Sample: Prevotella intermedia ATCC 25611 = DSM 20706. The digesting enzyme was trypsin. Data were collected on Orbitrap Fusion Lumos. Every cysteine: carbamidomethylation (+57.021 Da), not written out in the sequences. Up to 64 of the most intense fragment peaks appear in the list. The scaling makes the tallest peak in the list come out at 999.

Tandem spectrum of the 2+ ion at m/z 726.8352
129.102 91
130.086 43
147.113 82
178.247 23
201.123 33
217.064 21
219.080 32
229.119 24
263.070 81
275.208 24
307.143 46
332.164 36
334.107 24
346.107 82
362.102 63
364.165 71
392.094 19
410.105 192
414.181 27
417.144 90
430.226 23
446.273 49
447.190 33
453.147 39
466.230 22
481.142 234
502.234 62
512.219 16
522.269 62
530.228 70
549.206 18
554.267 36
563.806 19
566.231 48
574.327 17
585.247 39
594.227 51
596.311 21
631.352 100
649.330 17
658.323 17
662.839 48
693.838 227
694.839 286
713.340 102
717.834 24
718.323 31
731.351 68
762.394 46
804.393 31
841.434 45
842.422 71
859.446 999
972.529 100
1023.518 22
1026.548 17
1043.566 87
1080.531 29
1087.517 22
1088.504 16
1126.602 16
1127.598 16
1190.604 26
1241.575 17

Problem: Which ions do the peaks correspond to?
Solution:
y_1	147.113
y_2	275.208
y_4	446.273
y_5	574.327
y_6	631.352
y_7	762.394
y_8	859.446
y_8²⁺	430.226
y_9	972.529
y_10	1043.566
y_11	1190.604
b_2	263.070
b_3	410.105
b_4	481.142
b_5	594.227
y_1-H2O	129.102
y_1-NH3	130.086
y_8-NH3	842.422
y_10-NH3	1026.548
y_11-CH4SO	1126.602
b_3-CH4SO	346.107
b_3-H2O	392.094
b_4-CH4SO	417.144
b_5-CH4SO	530.228
a_4	453.147
a_5	566.231
precursor-CH4SO²⁺	694.839
precursor-H2O²⁺	717.834
precursor-NH3²⁺	718.323
int(M(ox)A)	219.080
int(M(ox)AL)	332.164
int(DM(ox)A)	334.107
int(PMGQ)	414.181
int(DM(ox)AL)	447.190
int(PMGQGN)	585.247
y_11-CH4SO 13C	1127.598

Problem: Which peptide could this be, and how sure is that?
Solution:
1) M(ox)DM(ox)ALPMGQGNKK	confident, 99%

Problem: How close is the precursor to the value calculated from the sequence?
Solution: Since the calculated m/z is 726.8358, the error works out to -0.9 ppm.